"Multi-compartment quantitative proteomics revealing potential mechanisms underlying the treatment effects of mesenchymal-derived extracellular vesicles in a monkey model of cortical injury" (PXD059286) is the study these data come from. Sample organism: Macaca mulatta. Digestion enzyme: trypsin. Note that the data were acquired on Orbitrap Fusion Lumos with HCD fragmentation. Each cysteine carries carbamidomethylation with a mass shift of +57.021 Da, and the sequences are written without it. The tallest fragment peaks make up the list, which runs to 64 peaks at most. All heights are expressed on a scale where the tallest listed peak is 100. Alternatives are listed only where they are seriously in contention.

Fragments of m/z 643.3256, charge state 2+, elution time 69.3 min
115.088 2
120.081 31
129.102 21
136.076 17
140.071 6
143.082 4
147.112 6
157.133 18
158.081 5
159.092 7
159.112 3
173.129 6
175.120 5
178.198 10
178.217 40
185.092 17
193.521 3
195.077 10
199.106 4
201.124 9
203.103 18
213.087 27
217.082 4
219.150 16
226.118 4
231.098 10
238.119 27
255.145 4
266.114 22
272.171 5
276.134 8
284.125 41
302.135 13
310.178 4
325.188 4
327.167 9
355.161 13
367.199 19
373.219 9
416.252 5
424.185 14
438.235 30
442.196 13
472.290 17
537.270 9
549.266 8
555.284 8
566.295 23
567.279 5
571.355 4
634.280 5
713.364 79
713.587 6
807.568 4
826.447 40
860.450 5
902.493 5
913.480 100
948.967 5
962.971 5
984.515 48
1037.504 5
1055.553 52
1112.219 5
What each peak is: 147.112: y1 +K | 310.178: y2 +Y | 367.199: y3 +G | 438.235: y4 +A | 566.295: y5 +Q | 713.364: y6 +F | 826.447: y7 +L | 913.480: y8 +S | 984.515: y9 +A | 1055.553: y10 +A | 231.098: b2 +ET | 302.135: b3 +A | 129.102: y1-H2O | 549.266: y5-NH3 | 213.087: b2-H2O | 284.125: b3-H2O | 355.161: b4-H2O | 442.196: b5-H2O | 203.103: a2 | 115.088: int AA-CO | 143.082: int AA | 173.129: int SL-CO | 201.124: int SL | 276.134: int FQ | 120.081: imm(F) | 136.076: imm(Y)
Best match: ETAASLFQAGYK
Reliability: almost certain
Chemical formula: C58H88N14O19
Monoisotopic mass: 1284.6350 Da
Precursor neutral mass: 1284.637 Da
Residues whose order the peaks leave open: E1-T2